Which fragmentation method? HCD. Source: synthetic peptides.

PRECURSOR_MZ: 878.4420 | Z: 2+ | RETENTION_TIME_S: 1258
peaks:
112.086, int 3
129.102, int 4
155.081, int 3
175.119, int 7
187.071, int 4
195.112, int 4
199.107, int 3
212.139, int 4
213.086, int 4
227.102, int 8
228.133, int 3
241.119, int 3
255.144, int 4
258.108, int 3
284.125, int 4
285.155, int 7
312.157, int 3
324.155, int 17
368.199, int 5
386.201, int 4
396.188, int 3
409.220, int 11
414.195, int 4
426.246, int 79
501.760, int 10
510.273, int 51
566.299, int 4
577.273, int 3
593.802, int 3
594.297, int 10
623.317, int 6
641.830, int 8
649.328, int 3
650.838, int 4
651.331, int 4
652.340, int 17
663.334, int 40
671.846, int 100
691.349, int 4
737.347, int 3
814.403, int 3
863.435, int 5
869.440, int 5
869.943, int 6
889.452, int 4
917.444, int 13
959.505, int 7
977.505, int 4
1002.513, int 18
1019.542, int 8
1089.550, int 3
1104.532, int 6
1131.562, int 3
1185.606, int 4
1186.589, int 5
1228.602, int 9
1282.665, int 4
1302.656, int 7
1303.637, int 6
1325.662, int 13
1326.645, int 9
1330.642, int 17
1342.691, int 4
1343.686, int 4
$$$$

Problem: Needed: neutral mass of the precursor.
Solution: 1754.869 Da, the result of (m/z minus 1.00728) times 2.

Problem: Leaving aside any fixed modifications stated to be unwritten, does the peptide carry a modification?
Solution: No modifications to list.

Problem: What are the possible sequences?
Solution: AGVGEPPEPGGRPEPGPR (0.99)

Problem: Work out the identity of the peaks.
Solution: y1+ 175.119; y4+ 426.246; y6+ 652.340; y10+ 1019.542; y10++ 510.273; y12++ 623.317; y13+ 1342.691; y13++ 671.846; y16++ 814.403; b3+ 228.133; b4+ 285.155; b5+ 414.195; b8+ 737.347; b12+ 1104.532; b14+ 1330.642; y2-NH3+ 255.144; y4-NH3+ 409.220; y10-NH3+ 1002.513; y10-NH3++ 501.760; y11-NH3+ 1131.562; y12-NH3+ 1228.602; y13-NH3+ 1325.662; y13-NH3++ 663.334; b5-H2O+ 396.188; a5+ 386.201; p-H2O++ 869.440; p-NH3++ 869.943; PG internal 155.081; GE internal 187.071; PP internal 195.112; EP-CO internal 199.107; EP internal 227.102; GEP internal 284.125; EPP internal 324.155; PEPGGR internal 594.297; R-NH3 immonium 112.086; y13+ isotope 1343.686

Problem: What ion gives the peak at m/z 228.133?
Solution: Peak at m/z 228.133, assigned b3+: the first 3 residues (AGV), charge 1+.

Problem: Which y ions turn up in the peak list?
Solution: y1, y4, y6, y10, y12, y13 and y16.